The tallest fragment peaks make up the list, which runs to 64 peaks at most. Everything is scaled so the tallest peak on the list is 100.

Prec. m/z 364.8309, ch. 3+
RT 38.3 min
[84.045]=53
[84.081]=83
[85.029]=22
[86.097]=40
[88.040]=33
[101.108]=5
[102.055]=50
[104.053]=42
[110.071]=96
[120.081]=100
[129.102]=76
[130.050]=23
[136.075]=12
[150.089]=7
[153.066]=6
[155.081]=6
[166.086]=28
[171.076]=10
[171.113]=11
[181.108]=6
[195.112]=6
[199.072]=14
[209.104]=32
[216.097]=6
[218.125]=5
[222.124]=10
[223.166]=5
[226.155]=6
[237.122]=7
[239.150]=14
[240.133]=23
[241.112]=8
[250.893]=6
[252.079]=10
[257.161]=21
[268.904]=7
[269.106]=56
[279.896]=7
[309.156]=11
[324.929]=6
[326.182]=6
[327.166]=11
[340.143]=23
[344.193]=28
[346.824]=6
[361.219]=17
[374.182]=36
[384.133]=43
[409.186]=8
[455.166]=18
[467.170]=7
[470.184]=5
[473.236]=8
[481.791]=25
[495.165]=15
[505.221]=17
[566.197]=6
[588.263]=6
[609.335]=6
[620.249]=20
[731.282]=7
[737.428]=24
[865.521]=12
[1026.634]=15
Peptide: KQSEDMHAF
Assignment confidence: 0.99
PTMs: none
Molecular formula: C46H69N13O16S
Mass error: +0.3 ppm
Intensity explained: 57%
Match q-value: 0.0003
Taxon: Homo sapiens
Order taken from the database: K1-Q2
Labelled peaks:
* 120.081 = b2-H2O^2
* 110.071 = Imm-H
* 84.081 = Imm-K-NH3
* 84.045 = Imm-E-H2O
* 102.055 = Imm-E
* 384.133 = int DMH
* 104.053 = Imm-M
* 374.182 = y3
* 88.040 = Imm-D
* 166.086 = y1
* 344.193 = b3
* 340.143 = int MHA
* 240.133 = b2-NH3
* 257.161 = b2
* 620.249 = y5
* 505.221 = y4
* 239.150 = b2-H2O
* 327.166 = b3-NH3
* 473.236 = b4
* 237.122 = y2
* 731.282 = y6-H2O
* 326.182 = b3-H2O
* 588.263 = b5
* 101.108 = a1

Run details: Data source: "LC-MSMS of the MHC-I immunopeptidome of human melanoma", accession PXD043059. The sample was obtained from Homo sapiens. Sample conditions: extract: MHC class I immunoprecipitated peptides. Measurement was carried out with no protease digestion. Run on orbitrap.